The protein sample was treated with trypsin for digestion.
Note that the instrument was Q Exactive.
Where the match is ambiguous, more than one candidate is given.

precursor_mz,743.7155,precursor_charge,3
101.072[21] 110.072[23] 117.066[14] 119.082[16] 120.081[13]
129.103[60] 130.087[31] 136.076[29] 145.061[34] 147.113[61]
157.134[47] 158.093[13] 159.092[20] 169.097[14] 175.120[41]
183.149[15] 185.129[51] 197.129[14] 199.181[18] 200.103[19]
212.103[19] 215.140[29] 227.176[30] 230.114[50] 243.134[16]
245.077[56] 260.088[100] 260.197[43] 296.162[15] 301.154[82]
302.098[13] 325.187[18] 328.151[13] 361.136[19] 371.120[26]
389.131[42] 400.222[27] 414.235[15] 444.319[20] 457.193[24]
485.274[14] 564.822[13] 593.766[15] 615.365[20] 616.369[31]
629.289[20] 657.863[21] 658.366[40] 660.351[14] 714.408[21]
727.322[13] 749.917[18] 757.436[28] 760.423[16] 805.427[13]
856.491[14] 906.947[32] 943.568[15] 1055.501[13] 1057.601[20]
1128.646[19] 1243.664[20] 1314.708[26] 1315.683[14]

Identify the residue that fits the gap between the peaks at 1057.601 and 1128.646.
The difference is 71.045, which corresponds to alanine (A), residue mass 71.037.

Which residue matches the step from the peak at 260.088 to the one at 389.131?
The gap amounts to 129.043; the matching residue is glutamate (E) at residue mass 129.043.

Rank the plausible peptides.
SGDELTQALADANAQKGDAILK - 99%

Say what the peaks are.
101.072 (imm. Q); 117.066 (a2); 129.103 (y1-18); 130.087 (y1-17); 145.061 (b2); 147.113 (y1); 260.088 (b3); 260.197 (y2); 301.154 (internal-TQA); 302.098 (internal-GDE); 361.136 (a4); 371.120 (b4-18); 389.131 (b4); 414.235 (internal-LTQA); 444.319 (y4); 564.822 (y11(2+)); 616.369 (y6); 657.863 (y13(2+)); 749.917 (y15(2+)); 805.427 (y16-17(2+)); 943.568 (y9); 1057.601 (y10); 1128.646 (y11); 1243.664 (y12); 1314.708 (y13)

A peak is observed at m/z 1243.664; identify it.
The peak at m/z 1243.664 is assigned to y12, which represents the last 12 residues (DANAQKGDAILK), charge 1+.